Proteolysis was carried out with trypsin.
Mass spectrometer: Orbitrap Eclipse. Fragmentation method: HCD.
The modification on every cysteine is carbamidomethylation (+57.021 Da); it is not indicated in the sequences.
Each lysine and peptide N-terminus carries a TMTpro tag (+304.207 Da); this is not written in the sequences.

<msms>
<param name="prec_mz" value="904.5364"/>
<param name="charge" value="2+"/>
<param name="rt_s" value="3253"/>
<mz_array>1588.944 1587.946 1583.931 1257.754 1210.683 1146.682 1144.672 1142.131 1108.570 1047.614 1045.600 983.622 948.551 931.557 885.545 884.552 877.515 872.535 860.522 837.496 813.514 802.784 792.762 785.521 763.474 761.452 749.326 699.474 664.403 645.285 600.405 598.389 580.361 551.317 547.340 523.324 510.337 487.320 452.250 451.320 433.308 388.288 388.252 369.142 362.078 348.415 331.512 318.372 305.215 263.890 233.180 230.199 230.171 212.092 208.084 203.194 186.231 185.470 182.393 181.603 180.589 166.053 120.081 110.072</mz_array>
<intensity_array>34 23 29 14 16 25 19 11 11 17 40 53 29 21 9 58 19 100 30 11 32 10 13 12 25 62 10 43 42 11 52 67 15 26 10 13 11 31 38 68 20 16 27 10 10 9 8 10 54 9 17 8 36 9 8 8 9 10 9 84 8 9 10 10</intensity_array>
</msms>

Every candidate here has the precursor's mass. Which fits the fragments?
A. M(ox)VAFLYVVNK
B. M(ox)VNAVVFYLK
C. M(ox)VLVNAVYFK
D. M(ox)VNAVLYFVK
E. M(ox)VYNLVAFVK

The answer is C, M(ox)VLVNAVYFK. A count of matched b and y ions gives 4 for A, 4 for B, 16 for C, 6 for D and 4 for E.

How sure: 99%
Matched peaks: p-CH4SO^2 at 872.535, y_1 at 451.320, y_2 at 598.389, y_3 at 761.452, b_6-CH4SO at 884.552, intact tag at 305.215, b_7-CH4SO at 983.622, b_3-CH4SO at 600.405, b_4-CH4SO at 699.474, b_3 at 664.403, y_6 at 1045.600, b_1 at 452.250, b_5-CH4SO at 813.514, b_2-CH4SO at 487.320, y_4 at 860.522, b_6 at 948.551, b_2 at 551.317, b_8-CH4SO at 1146.682, b_4 at 763.474, y_5 at 931.557, y_1-H2O at 433.308, b_5 at 877.515, y_7 at 1144.672, b_7 at 1047.614, b_8 at 1210.683, y_8 at 1257.754, a_2 at 523.324, imm. F at 120.081